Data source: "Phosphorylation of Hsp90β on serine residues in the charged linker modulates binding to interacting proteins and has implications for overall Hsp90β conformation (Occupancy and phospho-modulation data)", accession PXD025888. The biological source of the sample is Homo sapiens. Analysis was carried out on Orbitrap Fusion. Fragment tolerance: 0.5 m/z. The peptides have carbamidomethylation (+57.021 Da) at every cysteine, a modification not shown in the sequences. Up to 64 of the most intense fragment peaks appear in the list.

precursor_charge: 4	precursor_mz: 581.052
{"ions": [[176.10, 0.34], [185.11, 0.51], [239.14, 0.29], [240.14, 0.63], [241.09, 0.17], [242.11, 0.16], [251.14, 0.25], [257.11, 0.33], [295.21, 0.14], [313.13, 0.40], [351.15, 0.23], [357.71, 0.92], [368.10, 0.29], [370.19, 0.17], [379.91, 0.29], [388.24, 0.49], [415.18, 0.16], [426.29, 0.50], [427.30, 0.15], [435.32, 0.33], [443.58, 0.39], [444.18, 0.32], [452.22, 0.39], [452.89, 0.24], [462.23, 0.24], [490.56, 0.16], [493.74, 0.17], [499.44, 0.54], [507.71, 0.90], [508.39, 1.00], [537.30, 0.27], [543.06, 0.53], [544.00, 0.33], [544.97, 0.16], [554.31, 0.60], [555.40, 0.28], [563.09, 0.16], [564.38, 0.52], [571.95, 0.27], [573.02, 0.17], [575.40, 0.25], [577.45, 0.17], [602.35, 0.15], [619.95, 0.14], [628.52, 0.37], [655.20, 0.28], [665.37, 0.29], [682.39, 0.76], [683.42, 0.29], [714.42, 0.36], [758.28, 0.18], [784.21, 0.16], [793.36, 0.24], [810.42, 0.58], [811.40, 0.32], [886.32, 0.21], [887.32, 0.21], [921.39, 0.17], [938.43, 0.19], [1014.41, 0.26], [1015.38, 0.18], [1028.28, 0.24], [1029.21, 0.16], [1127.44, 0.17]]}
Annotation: y1 (185.11); y2 (313.13); y3 (426.29); y4 (554.31); y5 (682.39); y6 (810.42); y7 (938.43); b2 (251.14); b3 (388.24); b6 (758.28); b6++ (379.91); b7 (886.32); b7++ (444.18); b8 (1014.41); b8++ (507.71); b9 (1127.44); b9++ (564.38); b10++ (628.52); b11+++ (462.23); y2-H2O (295.21); y4-NH3 (537.30); y5-NH3 (665.37); y6-NH3 (793.36); b3-H2O (370.19); a5 (602.35); y3 isotope (427.30); y4 isotope (555.40); y5 isotope (683.42); y6 isotope (811.40); b8 isotope (1015.38)
Likeliest peptide: LHHQNQQQIQQQQQQLQR(+10.01) (99%)
Modifications: a heavy SILAC label on R18; Explained intensity: 49%; Protein: Mediator of RNA polymerase II transcription subunit 15 (MED15, Q96RN5); Species: Homo sapiens